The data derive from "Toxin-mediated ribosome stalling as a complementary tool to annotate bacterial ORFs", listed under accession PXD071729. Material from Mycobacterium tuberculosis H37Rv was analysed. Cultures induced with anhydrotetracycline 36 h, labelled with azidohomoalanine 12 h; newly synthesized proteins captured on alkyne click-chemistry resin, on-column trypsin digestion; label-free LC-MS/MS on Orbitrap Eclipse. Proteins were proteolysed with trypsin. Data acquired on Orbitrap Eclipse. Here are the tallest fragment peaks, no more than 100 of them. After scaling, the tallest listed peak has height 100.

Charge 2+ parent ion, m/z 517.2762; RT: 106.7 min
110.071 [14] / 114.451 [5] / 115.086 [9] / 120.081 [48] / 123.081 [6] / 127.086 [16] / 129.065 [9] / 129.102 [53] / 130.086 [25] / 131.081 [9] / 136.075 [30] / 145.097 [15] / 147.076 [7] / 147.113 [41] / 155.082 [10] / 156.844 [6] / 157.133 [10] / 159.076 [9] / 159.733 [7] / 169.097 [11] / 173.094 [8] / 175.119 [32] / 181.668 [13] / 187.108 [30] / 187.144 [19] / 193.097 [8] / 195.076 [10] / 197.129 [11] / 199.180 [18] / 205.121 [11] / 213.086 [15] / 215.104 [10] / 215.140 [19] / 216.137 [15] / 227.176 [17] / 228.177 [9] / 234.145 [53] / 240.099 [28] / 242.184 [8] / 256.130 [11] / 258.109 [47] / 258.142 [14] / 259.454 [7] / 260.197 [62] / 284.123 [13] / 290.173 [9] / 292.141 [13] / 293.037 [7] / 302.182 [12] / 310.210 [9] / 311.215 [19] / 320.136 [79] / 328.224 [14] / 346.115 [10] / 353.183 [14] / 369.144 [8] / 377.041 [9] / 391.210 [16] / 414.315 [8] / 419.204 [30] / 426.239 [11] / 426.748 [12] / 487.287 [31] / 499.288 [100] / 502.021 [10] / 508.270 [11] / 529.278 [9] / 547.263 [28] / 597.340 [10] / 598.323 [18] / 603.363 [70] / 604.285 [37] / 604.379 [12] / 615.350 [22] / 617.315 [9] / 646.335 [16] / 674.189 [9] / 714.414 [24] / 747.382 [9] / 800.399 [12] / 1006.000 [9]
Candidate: (-17.03)-QAHVQGPVSK (0.99)
Modifications: cyclisation to pyroglutamate on the N-terminus; Calculated mass: 1032.5352 Da; Mass error: +2.5 ppm; Protein's organism: Mycobacterium tuberculosis; Order not shown by the fragments: Q1-A2, P7-V8
Matched peaks:
m/z 147.113: y1
m/z 234.145: y2
m/z 487.287: y5
m/z 615.350: y6
m/z 714.414: y7
m/z 426.239: y8++
m/z 320.136: b3
m/z 419.204: b4
m/z 547.263: b5
m/z 604.285: b6
m/z 800.399: b8
m/z 129.102: y1-H2O
m/z 130.086: y1-NH3
m/z 216.137: y2-H2O
m/z 597.340: y6-H2O
m/z 598.323: y6-NH3
m/z 155.082: a2
m/z 292.141: a3
m/z 391.210: a4
m/z 508.270: parent-H2O++
m/z 110.071: immonium H